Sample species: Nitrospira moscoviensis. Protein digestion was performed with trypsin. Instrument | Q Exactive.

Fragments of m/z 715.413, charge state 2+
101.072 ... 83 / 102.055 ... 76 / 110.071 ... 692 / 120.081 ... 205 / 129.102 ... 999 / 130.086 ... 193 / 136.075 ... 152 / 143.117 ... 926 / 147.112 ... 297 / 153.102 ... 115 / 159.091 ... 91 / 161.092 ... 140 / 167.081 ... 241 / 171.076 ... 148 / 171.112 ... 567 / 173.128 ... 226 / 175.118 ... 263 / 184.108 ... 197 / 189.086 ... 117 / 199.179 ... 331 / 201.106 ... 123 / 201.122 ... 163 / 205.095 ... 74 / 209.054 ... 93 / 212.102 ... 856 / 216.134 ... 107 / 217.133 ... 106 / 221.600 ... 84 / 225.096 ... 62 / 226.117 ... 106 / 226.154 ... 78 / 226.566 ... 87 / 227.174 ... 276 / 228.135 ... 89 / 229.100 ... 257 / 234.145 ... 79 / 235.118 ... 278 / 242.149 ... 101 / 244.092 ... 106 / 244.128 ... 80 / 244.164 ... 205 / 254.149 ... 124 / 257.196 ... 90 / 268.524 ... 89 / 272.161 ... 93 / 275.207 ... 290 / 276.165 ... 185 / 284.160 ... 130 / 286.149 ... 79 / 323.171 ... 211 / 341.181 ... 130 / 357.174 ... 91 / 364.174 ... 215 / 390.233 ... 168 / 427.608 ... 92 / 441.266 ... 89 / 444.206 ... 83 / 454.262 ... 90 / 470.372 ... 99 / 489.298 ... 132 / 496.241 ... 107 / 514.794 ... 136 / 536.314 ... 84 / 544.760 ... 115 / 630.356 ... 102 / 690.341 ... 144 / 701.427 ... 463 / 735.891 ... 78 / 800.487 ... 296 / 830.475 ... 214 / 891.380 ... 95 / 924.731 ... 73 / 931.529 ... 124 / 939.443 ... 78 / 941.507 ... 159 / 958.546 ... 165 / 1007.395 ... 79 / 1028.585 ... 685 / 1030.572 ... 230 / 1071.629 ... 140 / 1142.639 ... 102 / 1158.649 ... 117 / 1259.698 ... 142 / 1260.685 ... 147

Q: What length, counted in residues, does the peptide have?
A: 13 residues long.

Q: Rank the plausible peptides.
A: AVTSLQDLLVDKK
ID confidence: very high

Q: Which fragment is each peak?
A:
- 129.10: y1-H2O
- 143.12: a2
- 171.11: b2
- 147.11: y1
- 275.21: y2
- 830.48: y7
- 244.16: a3
- 130.09: y1-NH3
- 390.23: y3
- 958.55: y8
- 941.51: b9
- 1259.70: y11
- 1071.63: y9
- 489.30: y4
- 341.18: b4-H2O
- 254.15: b3-H2O
- 1158.65: y10
- 153.10: b2-H2O
- 630.36: y11++
- 272.16: b3
- 357.17: internal-LQD
- 257.20: y2-H2O
- 454.26: b5-H2O
- 441.27: internal-DLLV
- 536.31: y9++
- 444.21: internal-SLQD

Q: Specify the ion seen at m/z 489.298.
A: Peak at m/z 489.298, assigned y4: the last 4 residues (VDKK), charge 1+.

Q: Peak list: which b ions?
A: b2, b3 and b9.

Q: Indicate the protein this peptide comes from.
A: Protein translocase subunit SecD (secD, A0A0K2GGE0), residues 75 to 87.